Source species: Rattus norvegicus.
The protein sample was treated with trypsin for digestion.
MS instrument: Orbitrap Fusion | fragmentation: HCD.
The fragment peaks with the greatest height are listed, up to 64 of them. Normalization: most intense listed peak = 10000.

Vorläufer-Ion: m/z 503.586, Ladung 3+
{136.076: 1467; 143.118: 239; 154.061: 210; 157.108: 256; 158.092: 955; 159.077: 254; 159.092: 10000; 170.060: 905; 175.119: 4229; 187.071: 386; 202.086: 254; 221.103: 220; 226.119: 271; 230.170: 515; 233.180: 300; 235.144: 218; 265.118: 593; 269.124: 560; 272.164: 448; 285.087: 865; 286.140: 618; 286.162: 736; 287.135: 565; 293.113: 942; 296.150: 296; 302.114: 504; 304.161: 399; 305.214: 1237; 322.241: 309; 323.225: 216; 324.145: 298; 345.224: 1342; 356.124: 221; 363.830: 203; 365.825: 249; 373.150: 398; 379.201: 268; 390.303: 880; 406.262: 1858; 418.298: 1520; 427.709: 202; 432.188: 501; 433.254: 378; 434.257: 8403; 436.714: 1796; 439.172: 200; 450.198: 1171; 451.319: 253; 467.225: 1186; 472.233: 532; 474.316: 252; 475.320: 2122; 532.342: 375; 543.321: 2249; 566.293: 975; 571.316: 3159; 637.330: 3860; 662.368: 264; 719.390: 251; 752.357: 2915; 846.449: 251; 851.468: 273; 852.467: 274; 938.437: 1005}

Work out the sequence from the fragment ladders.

The uncharged mass of the precursor at m/z 503.586 (3+) is 1507.736 Da.

Beginning at water plus a proton (19.018), read the y ions from the C-terminus:
y1 175.119: +156.101 = R
y2 304.161: +129.042 = E
y3 467.225: +163.064 = Y
y4 566.293: +99.068 = V
y5 637.330: +71.037 = A
y6 752.357: +115.027 = D
y7 938.437: +186.080 = W
Taking the last y ion from MH+ leaves 570.31 = maybe E + H, after taking off the terminal +304.21; order not shown

b series, read from the N-terminus, beginning at a proton (1.007):
b1 434.257: +433.250 = E with the terminal +304.21
b2 571.316: +137.059 = H

We match the spectrum to (+304.21)-EHWDAVYER, calculated mass 1507.738 Da.

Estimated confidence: very high
Peak annotations: 136.08 is immonium Y, 157.11 is y1-H2O+, 158.09 is y1-NH3+, 159.08 is internal DA-CO, 159.09 is immonium W, 175.12 is y1+, 187.07 is internal DA, 265.12 is internal YE-CO, 286.14 is internal DAV, 286.16 is b2++, 287.14 is y2-NH3+, 293.11 is internal YE, 296.15 is internal HW-CO, 302.11 is internal WD, 304.16 is y2+, 305.21 is whole tag, 324.15 is internal HW, 373.15 is internal WDA, 379.20 is b3++, 406.26 is a1+, 427.71 is b4-H2O++, 434.26 is b1+, 436.71 is b4++, 439.17 is internal HWD, 450.20 is y3-NH3+, 467.23 is y3+, 472.23 is b5++, 543.32 is a2+, 566.29 is y4+, 571.32 is b2+, 637.33 is y5+, 752.36 is y6+, 938.44 is y7+